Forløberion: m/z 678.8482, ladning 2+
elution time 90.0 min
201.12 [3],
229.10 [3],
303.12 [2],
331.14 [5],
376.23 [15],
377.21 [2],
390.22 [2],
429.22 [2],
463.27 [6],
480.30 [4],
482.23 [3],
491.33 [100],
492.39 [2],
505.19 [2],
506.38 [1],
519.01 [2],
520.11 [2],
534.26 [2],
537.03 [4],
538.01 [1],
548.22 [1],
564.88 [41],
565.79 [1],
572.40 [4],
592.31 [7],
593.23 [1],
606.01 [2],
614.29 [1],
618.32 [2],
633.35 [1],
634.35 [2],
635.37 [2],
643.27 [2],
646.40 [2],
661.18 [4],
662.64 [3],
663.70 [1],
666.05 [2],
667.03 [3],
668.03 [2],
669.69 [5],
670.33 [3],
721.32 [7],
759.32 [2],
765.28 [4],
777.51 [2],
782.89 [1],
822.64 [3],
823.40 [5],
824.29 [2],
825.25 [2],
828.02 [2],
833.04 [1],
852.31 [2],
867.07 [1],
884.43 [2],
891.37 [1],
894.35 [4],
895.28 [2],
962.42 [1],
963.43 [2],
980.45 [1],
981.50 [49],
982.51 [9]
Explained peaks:
y(2)+ +SK(tmt)	463.27
y(3)+ +E	592.31
y(4)+ +E	721.32
y(5)+ +Y	884.43
y(6)+ +P	981.50
y(6)++	491.33
y(7)++ +F	564.88
b(2)+ +DL	229.10
b(6)+	765.28
b(7)+ +E	894.35
a(2)+	201.12
y(1)+ or b(3)+	376.23
y(3)+ isotope	593.23
b(7)+ isotope	895.28
y(6)+ isotope	982.51
Best match: DLFPYEESK(tmt)
Certainty: confident
Mods: a TMT 6/10/11-plex tag on K9
Elemental formula: C60[13C]4H94N11[15N]O20
Precursor error: +0.5 ppm
Share of listed intensity explained: 70%
Precursor neutral mass: 1355.682 Da
Residues the ladder does not order: D1-L2, S8-K9

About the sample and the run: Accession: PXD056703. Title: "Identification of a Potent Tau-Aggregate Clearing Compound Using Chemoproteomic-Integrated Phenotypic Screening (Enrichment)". The sample derives from Homo sapiens. Sample conditions: strain: SH-SY5Y; material: cell lysate; extract: streptavidin enrichment of probe-labelled proteins. Protease used: trypsin. Spectra were acquired by CID fragmentation; the instrument was Orbitrap Fusion Lumos. Fragment tolerance: 0.5 m/z.